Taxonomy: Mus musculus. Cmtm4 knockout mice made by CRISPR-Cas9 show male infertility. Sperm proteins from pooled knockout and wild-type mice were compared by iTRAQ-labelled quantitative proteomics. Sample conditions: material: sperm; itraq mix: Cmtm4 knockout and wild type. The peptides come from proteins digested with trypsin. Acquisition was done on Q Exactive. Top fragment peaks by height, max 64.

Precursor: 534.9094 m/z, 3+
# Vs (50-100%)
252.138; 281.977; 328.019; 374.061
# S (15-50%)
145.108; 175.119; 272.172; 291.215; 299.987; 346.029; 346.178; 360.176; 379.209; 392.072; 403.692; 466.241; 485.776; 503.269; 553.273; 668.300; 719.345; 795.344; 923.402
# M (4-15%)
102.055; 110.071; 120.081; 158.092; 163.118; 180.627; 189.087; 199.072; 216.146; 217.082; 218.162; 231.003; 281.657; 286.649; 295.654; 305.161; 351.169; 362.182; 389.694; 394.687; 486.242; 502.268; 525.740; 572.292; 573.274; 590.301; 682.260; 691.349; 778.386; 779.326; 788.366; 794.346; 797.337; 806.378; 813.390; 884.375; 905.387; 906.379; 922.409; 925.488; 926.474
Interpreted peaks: 102.055 imm(E), 120.081 imm(F), 145.108 cleaved tag, 158.092 y1-NH3+, 175.119 y1+, 252.138 b3++, 286.649 b4-H2O++, 295.654 b4++, 305.161 y2-NH3+, 351.169 b5-H2O++, 360.176 b5++, 362.182 y3-NH3+, 379.209 y3+, 394.687 b6-H2O++, 403.692 b6++, 466.241 y4+, 486.242 b3-NH3+, 503.269 b3+, 553.273 y5+, 572.292 b4-H2O+, 573.274 b4-NH3+, 590.301 b4+, 668.300 y6+, 691.349 a5+, 719.345 b5+, 778.386 a6+, 779.326 y7-H2O+, 788.366 b6-H2O+, 797.337 y7+, 806.378 b6+, 884.375 y8+
Assignment: [iTRAQ4plex]-RSDSESEDSSGFR
Probability correct: 99%
Alternative assignments: none
Mods: an iTRAQ 4-plex tag on the N-terminus
Calculated monoisotopic mass: 1601.7039 Da
Mass error: +1.5 ppm
Share of listed intensity explained: 43%
Cleavages seen: 9 of 12
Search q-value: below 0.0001
Taxon: Mus musculus
Observed mass: 1601.706 Da
Order not fixed by the main ion series: R1-D3, G11-F12